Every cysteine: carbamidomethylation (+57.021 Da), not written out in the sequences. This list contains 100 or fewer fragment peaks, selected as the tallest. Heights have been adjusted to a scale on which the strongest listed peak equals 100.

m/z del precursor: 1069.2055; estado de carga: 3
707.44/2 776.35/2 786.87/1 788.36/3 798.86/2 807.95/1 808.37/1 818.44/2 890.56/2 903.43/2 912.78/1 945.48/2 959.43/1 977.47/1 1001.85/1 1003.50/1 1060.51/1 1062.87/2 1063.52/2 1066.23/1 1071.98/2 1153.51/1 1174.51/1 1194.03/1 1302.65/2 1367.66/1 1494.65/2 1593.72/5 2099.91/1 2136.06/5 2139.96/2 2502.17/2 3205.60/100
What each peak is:
  890.56 y8
  1494.65 b15
  1593.72 b16
  1194.03 b23^2
  1367.66 b26^2
  788.36 b16-H2O^2
  1063.52 parent-NH3^3
  3205.60 parent
Leading candidate: TTGIVMDSGDGVTHTVPIYEGYALPHAILR with a sodium ion in place of a proton (+21.982 Da); the site is not settled, 40%
Measured neutral mass: 3204.595 Da

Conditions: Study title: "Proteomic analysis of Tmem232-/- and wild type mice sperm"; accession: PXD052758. Taxon: Mus musculus. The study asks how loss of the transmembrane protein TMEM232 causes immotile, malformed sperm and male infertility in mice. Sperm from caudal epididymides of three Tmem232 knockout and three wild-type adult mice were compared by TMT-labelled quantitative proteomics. Conditions of this sample: material: sperm from caudal epididymis; time: 8 weeks old; multiplexed genotypes: Tmem232 knockout and wild type. The peptides come from proteins digested with trypsin. The measurements were made on timsTOF Pro. Fragments with a clear isotope pattern were recalculated as singly charged ions.